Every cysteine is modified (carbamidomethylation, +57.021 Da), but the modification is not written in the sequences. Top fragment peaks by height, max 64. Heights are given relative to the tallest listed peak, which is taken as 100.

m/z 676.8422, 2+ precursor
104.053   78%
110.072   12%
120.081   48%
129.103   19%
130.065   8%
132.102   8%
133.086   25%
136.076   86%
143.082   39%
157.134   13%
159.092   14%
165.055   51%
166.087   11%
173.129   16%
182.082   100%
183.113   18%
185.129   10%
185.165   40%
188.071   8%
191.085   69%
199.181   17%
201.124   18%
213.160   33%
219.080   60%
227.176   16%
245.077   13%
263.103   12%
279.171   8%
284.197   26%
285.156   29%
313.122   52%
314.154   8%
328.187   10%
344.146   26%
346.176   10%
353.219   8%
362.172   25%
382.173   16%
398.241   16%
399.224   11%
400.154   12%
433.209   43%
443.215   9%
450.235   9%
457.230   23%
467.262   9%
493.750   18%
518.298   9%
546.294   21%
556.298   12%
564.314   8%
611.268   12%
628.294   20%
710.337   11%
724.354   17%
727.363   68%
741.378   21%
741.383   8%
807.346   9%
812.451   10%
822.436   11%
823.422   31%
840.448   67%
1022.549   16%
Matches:
1. IVDEVNGLISMY - 0.99
Molecular formula: C60H97N13O20S
Monoisotopic mass: 1351.6694 Da
Bonds covered: 9 of 11
From protein: 116 kDa U5 small nuclear ribonucleoprotein component (EFTUD2, Q15029)
Taxon: Homo sapiens
Order taken from the database: I1-V2, N6-G7
Fragment matches: y1 = 182.082; y2 = 313.122; y3 = 400.154; b2 = 213.160; b3 = 328.187; b4 = 457.230; b5 = 556.298; b7 = 727.363; b8 = 840.448; b7-NH3 = 710.337; b8-H2O = 822.436; b8-NH3 = 823.422; b10-H2O = 1022.549; a2 = 185.165; a8 = 812.451; int(IS-CO) = 173.129; int(IS-H2O) = 183.113; int(SM-CO) = 191.085; int(LI-CO) = 199.181; int(IS) = 201.124; int(SM) = 219.080; int(LI) = 227.176; int(DE) = 245.077; int(GLI) = 284.197; int(NGL) = 285.156; int(VDE) = 344.146; int(NGLI) = 398.241; int(VDEV) = 443.215; Imm-M = 104.053; Imm-Y = 136.076

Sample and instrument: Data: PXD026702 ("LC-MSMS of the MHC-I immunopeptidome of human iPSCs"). This sample is of Homo sapiens origin. Was there a digestion step? No, the peptides were measured without protease treatment. Mass spectrometer: Q Exactive HF.